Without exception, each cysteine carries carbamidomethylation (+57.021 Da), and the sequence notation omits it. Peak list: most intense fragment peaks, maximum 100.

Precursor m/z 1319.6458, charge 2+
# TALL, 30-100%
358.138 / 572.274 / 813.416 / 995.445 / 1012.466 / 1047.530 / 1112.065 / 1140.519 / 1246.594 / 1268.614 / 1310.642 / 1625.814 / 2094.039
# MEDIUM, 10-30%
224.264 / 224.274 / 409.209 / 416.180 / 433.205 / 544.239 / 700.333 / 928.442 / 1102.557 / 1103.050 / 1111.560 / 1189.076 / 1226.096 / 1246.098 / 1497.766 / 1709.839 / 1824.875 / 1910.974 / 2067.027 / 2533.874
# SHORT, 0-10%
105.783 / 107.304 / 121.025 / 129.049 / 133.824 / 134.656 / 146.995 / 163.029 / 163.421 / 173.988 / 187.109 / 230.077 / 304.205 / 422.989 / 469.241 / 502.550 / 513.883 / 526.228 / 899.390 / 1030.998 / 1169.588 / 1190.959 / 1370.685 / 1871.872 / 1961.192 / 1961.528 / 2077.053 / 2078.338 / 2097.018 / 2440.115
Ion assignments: 409.209 -> y3 +FDK, 572.274 -> y4 +Y, 700.333 -> y5 +Q, 813.416 -> y6 +I, 928.442 -> y7 +D, 1140.519 -> y9 +PD, 1268.614 -> y10 +K, 1625.814 -> y13 +PFL, 2094.039 -> y18, 1047.530 -> y18++, 1111.560 -> y19++ +Q, 1226.096 -> y21++ +ND, 187.109 -> b2 +SV, 416.180 -> b4 +ND, 544.239 -> b5 +Q, 899.390 -> b9, 1012.466 -> b10 +L, 1497.766 -> b14, 1709.839 -> b16 +PD, 1824.875 -> b17 +D, 1246.098 -> b22++, 2077.053 -> y18-NH3, 1102.557 -> y19-H2O++, 1103.050 -> y19-NH3++, 526.228 -> b5-H2O, 995.445 -> b10-NH3, 1310.642 -> precursor-NH3++, 230.077 -> int(ND), 358.138 -> int(NDQ), 469.241 -> int(PSGNL), 1112.065 -> y19++ M+1, 1246.594 -> b22++ M+1
Best match: SVNDQPSGNLPFLKPDDIQYFDK as its M+1 isotope
How sure: strong, 90%
Other possibilities: none
Mods: none | Calculated mass: 2636.2758 Da | Explained intensity: 78% | Organism: Homo sapiens | Observed mass: 2637.277 Da (M+1 peak)

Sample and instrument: Source organism: Homo sapiens. The sample: material: cells; strain: 143B.TK- and its rho0 derivative (mixed); method: SILAC labelling, Q Exactive; silac mix: rho0 cells versus parental 143B.TK- cells. For digestion, trypsin was used. MS/MS fragmentation: HCD.